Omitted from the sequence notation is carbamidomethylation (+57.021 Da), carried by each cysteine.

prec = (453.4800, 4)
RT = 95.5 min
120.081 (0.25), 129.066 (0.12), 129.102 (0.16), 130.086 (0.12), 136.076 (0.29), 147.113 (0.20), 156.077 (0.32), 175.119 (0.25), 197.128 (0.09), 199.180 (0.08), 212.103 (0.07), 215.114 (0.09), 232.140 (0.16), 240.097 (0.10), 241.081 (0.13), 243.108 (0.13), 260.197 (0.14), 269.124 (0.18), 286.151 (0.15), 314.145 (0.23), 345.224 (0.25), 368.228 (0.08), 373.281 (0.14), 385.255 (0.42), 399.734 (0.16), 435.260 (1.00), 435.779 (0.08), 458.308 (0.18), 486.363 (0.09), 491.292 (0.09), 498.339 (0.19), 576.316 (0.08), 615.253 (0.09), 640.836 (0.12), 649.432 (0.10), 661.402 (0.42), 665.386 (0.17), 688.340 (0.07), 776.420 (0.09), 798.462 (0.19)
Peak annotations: 175.119 = y(1); 385.255 = y(3); 498.339 = y(4); 661.402 = y(5); 798.462 = y(6); 399.734 = y(6)++; 129.066 = b(2); 243.108 = b(4); 314.145 = b(5); 368.228 = y(3)-NH3; 576.316 = y(9)-H2O++; 640.836 = y(10)-NH3++; 215.114 = a(4); 286.151 = a(5); 136.076 = immonium Y
Likeliest peptide: AGGGAAEQEELHYIPIR
Confidence: 99%
Could also be: none in contention
Modifications: none | Formula: C79H123N23O26 | Monoisotopic mass: 1809.9010 Da | Precursor error: -5.5 ppm | Backbone bonds with an ion: 8 of 16 | Species: Homo sapiens | Measured neutral mass: 1809.891 Da | Order not fixed by the main ion series: A1-G2, A6-L11, P15-I16

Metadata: The sample under study is from Homo sapiens. The sample: run type: fraction series; strain: HEK293; material: cells; dose: 250 µg peptide; fraction: 03. Digestion protease: trypsin. Fragmentation: HCD.